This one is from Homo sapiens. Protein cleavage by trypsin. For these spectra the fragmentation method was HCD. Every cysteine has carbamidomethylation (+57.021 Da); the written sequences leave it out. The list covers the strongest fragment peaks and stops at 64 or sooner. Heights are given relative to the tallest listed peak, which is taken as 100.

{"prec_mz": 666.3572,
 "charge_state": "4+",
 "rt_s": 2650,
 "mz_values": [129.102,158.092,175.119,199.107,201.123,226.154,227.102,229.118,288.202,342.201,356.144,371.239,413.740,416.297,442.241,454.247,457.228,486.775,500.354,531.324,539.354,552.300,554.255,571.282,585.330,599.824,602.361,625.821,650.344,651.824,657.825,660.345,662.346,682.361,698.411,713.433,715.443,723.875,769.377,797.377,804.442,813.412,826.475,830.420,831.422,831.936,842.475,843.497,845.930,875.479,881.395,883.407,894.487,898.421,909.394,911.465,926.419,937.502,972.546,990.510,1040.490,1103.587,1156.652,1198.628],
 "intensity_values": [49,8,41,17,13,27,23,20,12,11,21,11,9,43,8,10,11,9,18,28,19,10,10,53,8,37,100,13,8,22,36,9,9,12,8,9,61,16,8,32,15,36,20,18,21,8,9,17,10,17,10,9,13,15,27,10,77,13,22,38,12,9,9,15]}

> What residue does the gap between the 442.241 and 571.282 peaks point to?
A gap of 129.041 fits glutamate (E), residue mass 129.043.

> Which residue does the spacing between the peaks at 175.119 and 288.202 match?
Taking the difference yields 113.083, in agreement with leucine or isoleucine (L/I), residue mass 113.084.

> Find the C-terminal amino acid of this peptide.
Arginine, written R.

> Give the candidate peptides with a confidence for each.
(carb)-RLEEPEEPKVLTPEEQLADKLR
ID confidence: secure, 99%
Other contenders: none close

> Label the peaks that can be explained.
y(1)-17 158.092, y(1) 175.119, TP internal 199.107, PK internal 226.154, EP internal 227.102, y(2) 288.202, EEP internal 356.144, y(7)-17^2+ 413.740, y(3) 416.297, b(3) 442.241, y(8)^2+ 486.775, y(4) 531.324, PKVLT internal 539.354, b(4)-17 554.255, b(4) 571.282, y(5)-17 585.330, y(10)^2+ 599.824, y(5) 602.361, b(10)^2+ 625.821, y(11)^2+ 650.344, b(11)^2+ 682.361, y(6)-17 698.411, y(6) 715.443, b(12)-18^2+ 723.875, a(6) 769.377, b(6) 797.377, y(7)-17 826.475, y(7) 843.497, b(14)^2+ 845.930, a(7) 898.421, b(7)-17 909.394, b(7) 926.419, y(8) 972.546